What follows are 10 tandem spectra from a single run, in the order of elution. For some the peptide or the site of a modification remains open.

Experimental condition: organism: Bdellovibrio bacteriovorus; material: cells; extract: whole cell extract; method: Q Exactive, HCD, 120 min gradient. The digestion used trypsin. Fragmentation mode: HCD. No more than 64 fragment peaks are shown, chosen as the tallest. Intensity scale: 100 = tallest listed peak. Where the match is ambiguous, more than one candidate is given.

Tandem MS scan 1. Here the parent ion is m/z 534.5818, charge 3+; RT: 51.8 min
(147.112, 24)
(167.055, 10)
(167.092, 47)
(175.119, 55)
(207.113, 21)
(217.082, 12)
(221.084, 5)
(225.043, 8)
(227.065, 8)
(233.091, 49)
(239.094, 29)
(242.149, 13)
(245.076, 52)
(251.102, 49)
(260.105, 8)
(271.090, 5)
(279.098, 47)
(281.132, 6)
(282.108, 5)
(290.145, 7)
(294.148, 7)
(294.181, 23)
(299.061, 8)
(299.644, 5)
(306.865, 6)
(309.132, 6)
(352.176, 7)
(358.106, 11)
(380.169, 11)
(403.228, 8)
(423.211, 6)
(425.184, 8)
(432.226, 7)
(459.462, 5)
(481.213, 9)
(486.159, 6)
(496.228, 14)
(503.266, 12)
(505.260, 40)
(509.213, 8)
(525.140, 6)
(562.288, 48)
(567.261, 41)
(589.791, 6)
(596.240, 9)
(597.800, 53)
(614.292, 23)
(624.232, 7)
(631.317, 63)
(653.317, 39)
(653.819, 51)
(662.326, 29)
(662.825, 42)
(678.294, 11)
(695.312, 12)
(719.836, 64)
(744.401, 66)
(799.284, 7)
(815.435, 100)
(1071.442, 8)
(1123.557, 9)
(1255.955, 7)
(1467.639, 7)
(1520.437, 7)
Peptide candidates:
  YDEAGGH(+57.02)AINNIDR (confidence 0.75)
Measured neutral mass: 1600.724 Da
Peak assignments: 175.119 (y1), 217.082 (DE-CO internal), 227.065 (DE-H2O internal), 245.076 (DE internal), 251.102 (a2), 279.098 (b2), 290.145 (y2), 309.132 (GGH(+57.02) internal), 380.169 (AGGH(+57.02) internal), 403.228 (y3), 505.260 (y8++), 562.288 (y10++), 597.800 (y11++), 614.292 (y5-NH3), 631.317 (y5), 653.317 (y12-H2O++), 653.819 (y12-H2O++ M+1), 662.326 (y12++), 662.825 (y12++ M+1), 719.836 (y13++), 744.401 (y6), 815.435 (y7), 1123.557 (y10)

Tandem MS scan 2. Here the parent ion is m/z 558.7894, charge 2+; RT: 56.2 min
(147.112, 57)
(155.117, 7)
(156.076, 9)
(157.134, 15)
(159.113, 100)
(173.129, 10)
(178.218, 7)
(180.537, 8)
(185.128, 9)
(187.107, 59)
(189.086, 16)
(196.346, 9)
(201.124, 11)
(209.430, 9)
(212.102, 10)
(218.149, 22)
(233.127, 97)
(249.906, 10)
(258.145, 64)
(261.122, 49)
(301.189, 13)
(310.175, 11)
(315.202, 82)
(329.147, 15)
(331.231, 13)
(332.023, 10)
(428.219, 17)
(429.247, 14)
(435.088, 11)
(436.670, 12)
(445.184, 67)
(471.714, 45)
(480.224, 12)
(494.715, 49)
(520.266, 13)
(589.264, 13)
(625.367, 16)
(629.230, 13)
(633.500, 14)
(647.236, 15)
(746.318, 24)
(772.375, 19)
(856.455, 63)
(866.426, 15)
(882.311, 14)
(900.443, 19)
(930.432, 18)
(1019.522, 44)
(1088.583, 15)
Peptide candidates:
  PYNDVVNPAK (confidence 0.99)
Mass error: +2.8 ppm | Intensity explained: 37% | Measured neutral mass: 1115.564 Da
Peak assignments: 147.112 (y1), 201.124 (y2-NH3), 218.149 (y2), 233.127 (a2), 261.122 (b2), 315.202 (y3), 329.147 (NDV internal), 429.247 (y4), 589.264 (b5), 856.455 (y8), 1019.522 (y9)

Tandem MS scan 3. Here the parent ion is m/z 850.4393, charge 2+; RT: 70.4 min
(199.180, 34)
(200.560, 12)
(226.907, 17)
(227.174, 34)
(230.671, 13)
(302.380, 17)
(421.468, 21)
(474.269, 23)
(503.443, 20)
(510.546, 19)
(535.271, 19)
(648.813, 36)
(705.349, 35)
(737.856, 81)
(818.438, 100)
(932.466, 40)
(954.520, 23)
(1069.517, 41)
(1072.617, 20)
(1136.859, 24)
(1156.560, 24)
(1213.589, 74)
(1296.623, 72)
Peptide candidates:
  IIIM(+15.99)GSHTLDEGIER (confidence 0.65)
  IIIM(+15.99)GSHTVEEGIER (confidence 0.25)
The evidence is split between these peptides.
Measured neutral mass: 1698.864 Da
Peak assignments (best match): 199.180 (a2), 227.174 (b2), 474.269 (y4), 535.271 (y9++), 818.438 (prec-CH4SO++), 932.466 (y8), 1069.517 (y9), 1156.560 (y10), 1213.589 (y11), 1296.623 (y12-CH4SO)

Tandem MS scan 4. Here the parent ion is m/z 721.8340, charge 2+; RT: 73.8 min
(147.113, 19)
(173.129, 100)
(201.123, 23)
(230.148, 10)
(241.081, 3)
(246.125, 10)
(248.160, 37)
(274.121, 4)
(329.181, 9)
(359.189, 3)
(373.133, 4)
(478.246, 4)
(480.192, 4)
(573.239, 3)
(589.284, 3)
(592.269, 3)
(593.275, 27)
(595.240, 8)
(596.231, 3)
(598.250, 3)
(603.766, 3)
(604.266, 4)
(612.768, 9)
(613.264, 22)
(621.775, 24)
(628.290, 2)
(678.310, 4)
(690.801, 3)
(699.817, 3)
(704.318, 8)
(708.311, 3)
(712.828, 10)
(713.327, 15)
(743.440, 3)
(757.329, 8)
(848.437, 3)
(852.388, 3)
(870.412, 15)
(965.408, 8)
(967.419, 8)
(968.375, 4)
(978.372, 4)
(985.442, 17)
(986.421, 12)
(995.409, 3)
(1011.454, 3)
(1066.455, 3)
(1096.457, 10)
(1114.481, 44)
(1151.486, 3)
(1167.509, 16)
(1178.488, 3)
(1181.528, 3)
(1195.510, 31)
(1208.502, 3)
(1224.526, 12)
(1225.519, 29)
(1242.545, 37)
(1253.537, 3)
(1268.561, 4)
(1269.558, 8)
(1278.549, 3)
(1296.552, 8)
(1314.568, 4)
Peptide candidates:
  SIQEDLEQTETK, carrying a sodium ion in place of a proton (+21.982 Da) at an undetermined site (confidence 0.90)
Measured neutral mass: 1441.653 Da
Peak assignments: 147.113 (y1), 173.129 (a2), 201.123 (b2), 230.148 (y2-H2O), 248.160 (y2), 329.181 (b3), 359.189 (y3-H2O), 478.246 (y4), 589.284 (y5-NH3), 595.240 (b5), 612.768 (y10-H2O++), 613.264 (y10-NH3++), 621.775 (y10++), 678.310 (y11++), 708.311 (b6), 712.828 (prec-H2O++), 713.327 (prec-NH3++), 848.437 (y7), 965.408 (b8), 967.419 (y8-H2O), 985.442 (y8), 1066.455 (b9), 1096.457 (y9-H2O), 1114.481 (y9), 1167.509 (a10), 1178.488 (b10-NH3), 1195.510 (b10), 1224.526 (y10-H2O), 1225.519 (y10-NH3), 1242.545 (y10), 1268.561 (a11), 1278.549 (b11-H2O), 1296.552 (b11)

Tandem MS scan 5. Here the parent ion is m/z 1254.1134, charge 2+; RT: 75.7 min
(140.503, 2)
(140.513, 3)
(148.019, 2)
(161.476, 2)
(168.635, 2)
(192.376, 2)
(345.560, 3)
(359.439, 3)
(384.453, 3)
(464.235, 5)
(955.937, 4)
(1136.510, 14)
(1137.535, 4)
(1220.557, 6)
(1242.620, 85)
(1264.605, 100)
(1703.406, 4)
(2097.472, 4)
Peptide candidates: no reliable match
Measured neutral mass: 2506.212 Da

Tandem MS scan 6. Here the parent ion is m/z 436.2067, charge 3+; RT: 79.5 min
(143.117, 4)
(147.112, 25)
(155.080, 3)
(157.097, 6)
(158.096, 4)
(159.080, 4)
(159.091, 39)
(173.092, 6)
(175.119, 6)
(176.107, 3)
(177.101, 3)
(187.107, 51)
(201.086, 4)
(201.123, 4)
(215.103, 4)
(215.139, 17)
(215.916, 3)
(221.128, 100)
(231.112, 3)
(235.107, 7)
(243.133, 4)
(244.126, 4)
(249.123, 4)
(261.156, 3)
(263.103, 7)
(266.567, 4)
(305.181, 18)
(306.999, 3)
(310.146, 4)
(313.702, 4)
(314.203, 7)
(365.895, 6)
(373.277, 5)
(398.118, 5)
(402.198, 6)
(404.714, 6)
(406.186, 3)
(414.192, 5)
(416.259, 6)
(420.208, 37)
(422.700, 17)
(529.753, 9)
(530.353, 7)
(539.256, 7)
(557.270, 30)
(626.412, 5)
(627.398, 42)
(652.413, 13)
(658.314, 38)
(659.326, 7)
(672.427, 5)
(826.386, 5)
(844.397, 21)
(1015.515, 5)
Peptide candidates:
  TFDVWTHN(+0.98)GTK (confidence 0.99)
Mass error: -0.5 ppm | Intensity explained: 66% | Measured neutral mass: 1305.598 Da
Peak assignments: 147.112 (y1), 159.091 (imm W), 187.107 (DV-CO internal), 215.103 (DV internal), 221.128 (a2), 231.112 (b2-H2O), 235.107 (FD-CO internal), 249.123 (b2), 263.103 (FD internal), 305.181 (y3), 402.198 (y4-H2O), 420.208 (y4), 422.700 (y7++), 529.753 (y9++), 539.256 (y5-H2O), 557.270 (y5), 658.314 (y6), 826.386 (y7-H2O), 844.397 (y7)

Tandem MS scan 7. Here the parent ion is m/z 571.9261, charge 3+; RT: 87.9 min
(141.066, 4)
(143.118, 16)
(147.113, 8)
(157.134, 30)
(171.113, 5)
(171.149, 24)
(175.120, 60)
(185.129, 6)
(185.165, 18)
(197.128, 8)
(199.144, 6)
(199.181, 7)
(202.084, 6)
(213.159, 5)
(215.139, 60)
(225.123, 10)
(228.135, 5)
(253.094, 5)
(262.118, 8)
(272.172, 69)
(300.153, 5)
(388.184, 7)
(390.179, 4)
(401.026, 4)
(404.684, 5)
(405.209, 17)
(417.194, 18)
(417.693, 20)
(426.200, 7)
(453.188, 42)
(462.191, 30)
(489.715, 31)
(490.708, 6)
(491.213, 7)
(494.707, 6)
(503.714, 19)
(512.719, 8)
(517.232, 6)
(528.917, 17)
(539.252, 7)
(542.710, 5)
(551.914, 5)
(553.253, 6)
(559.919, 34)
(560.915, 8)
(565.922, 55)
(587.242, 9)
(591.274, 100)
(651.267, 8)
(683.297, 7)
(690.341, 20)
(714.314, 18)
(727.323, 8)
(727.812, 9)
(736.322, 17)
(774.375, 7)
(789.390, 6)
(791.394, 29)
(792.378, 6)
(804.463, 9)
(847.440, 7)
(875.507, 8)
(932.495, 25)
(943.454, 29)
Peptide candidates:
  ELGIQAASDTVGETER + a calcium ion in place of two protons (+37.947 Da) (site open) (confidence 0.90)
Measured neutral mass: 1712.756 Da
Peak assignments: 143.118 (LG-CO internal), 171.113 (LG internal), 175.120 (y1), 215.139 (a2), 225.123 (b2-H2O), 300.153 (b3), 388.184 (y3-NH3), 405.209 (y3), 491.213 (y14+++), 517.232 (y4-NH3), 542.710 (y10-H2O++), 565.922 (prec-H2O+++), 587.242 (y11++), 591.274 (y5), 651.267 (y12++), 690.341 (y6), 727.323 (y14-H2O++), 727.812 (y14-NH3++), 736.322 (y14++), 774.375 (y7-NH3), 791.394 (y7)

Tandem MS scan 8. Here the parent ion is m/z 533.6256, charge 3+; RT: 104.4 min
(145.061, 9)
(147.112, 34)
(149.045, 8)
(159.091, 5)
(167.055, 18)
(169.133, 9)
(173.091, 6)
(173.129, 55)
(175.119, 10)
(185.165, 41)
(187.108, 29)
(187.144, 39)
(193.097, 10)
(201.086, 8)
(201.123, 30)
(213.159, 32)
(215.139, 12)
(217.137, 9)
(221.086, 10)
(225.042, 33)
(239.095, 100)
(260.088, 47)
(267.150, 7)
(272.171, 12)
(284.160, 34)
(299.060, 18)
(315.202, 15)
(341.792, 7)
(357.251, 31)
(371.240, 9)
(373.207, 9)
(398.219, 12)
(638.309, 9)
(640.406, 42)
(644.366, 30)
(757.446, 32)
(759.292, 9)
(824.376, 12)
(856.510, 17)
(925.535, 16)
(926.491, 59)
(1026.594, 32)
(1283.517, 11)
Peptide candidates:
  SGDVTLTGDLPK(+58.01)PLK (confidence 0.75)
Measured neutral mass: 1597.855 Da
Peak assignments: 145.061 (b2), 147.112 (y1), 260.088 (b3), 357.251 (y3), 373.207 (TLTG internal), 640.406 (y5), 925.535 (y8), 1026.594 (y9)

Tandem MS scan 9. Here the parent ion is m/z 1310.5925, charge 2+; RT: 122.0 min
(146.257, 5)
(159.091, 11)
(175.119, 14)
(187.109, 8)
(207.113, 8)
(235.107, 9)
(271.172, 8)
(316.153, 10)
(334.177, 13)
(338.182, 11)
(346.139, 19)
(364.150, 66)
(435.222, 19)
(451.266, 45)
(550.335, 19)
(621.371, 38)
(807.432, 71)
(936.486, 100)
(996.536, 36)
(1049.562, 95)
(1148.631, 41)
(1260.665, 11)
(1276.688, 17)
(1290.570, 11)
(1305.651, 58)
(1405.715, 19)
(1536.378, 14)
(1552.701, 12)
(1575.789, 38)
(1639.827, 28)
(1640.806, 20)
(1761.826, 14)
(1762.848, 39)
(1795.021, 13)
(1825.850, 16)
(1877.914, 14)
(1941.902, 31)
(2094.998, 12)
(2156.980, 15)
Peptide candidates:
  FTDVSEDGESM(+15.99)EQVIEGEAVLYR selected as M+1 (confidence 0.99)
Intensity explained: 57% | Measured neutral mass: 2619.170 Da (M+1 peak)
Peak assignments: 175.119 (y1), 187.109 (VS internal), 316.153 (TDV internal), 338.182 (y2), 346.139 (b3-H2O), 364.150 (b3), 451.266 (y3), 550.335 (y4), 621.371 (y5), 807.432 (y7), 936.486 (y8), 1049.562 (y9), 1148.631 (y10), 1276.688 (y11), 1825.850 (y16), 2156.980 (y19)

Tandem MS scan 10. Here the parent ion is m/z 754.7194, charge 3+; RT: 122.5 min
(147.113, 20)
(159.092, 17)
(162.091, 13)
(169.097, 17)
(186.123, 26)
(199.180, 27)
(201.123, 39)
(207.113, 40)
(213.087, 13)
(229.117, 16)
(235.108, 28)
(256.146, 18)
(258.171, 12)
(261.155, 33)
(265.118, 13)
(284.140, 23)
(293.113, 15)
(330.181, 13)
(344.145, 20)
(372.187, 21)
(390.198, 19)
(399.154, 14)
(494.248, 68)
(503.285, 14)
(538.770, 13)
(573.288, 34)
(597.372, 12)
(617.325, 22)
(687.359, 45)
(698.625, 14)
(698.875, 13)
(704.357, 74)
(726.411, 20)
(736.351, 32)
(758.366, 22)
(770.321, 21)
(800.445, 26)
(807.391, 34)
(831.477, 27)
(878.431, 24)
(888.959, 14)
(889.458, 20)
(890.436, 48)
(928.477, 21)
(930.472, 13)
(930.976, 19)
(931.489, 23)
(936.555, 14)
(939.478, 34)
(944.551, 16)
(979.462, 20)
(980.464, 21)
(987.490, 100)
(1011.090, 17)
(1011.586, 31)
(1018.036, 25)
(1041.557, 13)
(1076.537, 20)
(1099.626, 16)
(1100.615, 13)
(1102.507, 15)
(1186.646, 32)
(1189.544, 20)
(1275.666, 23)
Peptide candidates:
  FSLGIK(+57.02)QLESDPWSNIENK (confidence 0.70)
Measured neutral mass: 2261.136 Da
Peak assignments: 147.113 (y1), 159.092 (imm W), 201.123 (SL internal), 207.113 (a2), 213.087 (DP internal), 235.108 (b2), 256.146 (PW-CO internal), 261.155 (y2), 284.140 (PW internal), 330.181 (b3-H2O), 372.187 (y3-H2O), 390.198 (y3), 494.248 (y8++), 503.285 (y4), 617.325 (y5), 704.357 (y6), 831.477 (b7), 890.436 (y7), 944.551 (b8), 987.490 (y8), 1102.507 (y9), 1189.544 (y10), 1275.666 (b11)